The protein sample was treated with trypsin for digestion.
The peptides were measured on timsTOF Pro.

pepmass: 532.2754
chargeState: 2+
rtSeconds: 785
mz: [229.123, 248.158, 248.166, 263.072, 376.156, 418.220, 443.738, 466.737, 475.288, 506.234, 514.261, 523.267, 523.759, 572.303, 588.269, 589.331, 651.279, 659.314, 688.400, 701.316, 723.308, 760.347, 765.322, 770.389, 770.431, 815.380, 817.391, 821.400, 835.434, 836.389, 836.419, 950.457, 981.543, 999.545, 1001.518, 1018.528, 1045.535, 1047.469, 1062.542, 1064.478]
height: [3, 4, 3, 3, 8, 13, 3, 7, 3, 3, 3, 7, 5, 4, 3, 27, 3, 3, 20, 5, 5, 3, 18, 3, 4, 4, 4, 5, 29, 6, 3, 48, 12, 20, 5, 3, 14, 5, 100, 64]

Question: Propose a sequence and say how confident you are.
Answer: {"LDM[Oxidation]VNQVTK": "99%"}

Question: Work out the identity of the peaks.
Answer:
y2 248.158
y4 475.288
y5 589.331
y6 688.400
y7 835.434
y7 2+ 418.220
y8 950.457
b2 229.123
b3 376.156
y5-NH3 572.303
y8-H2O 2+ 466.737
precursor-H2O 2+ 523.267
precursor-NH3 2+ 523.759

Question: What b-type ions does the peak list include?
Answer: b2 and b3.

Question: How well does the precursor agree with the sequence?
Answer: Computed m/z 532.2762, giving -1.6 ppm error.